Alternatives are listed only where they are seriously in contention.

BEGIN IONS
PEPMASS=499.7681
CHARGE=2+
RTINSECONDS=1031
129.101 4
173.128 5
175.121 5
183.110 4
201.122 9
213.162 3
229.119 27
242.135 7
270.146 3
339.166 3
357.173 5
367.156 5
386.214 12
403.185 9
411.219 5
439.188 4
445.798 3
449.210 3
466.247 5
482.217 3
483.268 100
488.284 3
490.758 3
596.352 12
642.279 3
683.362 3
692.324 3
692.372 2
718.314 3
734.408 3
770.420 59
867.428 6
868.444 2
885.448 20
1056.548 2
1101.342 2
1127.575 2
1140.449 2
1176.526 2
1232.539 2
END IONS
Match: IDSSIPPNR (secure, 99%)
Modifications: none
Formula: C42H71N13O15
Theoretical neutral mass: 997.5193 Da
Error: +2.4 ppm
Matched intensity: 77%
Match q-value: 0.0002
Protein match: alcohol dehydrogenase (LOC101510210, A0A1S2XLI0)
Residues: 170-178
Taxon: Cicer arietinum
Neutral mass: 997.522 Da
Interpreted peaks: 175.121 -> y1; 201.122 -> a2; 229.119 -> b2; 242.135 -> y4++; 386.214 -> y3; 403.185 -> b4; 466.247 -> y4-NH3; 483.268 -> y4; 490.758 -> p-H2O++; 596.352 -> y5; 692.372 -> b7-H2O; 770.420 -> y7; 867.428 -> y8-H2O; 885.448 -> y8

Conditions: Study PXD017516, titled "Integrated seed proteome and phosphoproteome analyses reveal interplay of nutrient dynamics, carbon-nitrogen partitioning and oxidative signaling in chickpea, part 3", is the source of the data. The sample is from Cicer arietinum. Phenol extraction with methanolic ammonium acetate precipitation, TFE-based in-solution trypsin digestion, TiO2 phosphopeptide enrichment; LC-MS/MS on TripleTOF 6600. Experimental condition: material: seed; extract: TiO2 phosphopeptide enrichment. Digestion: trypsin. Measured on TripleTOF 6600.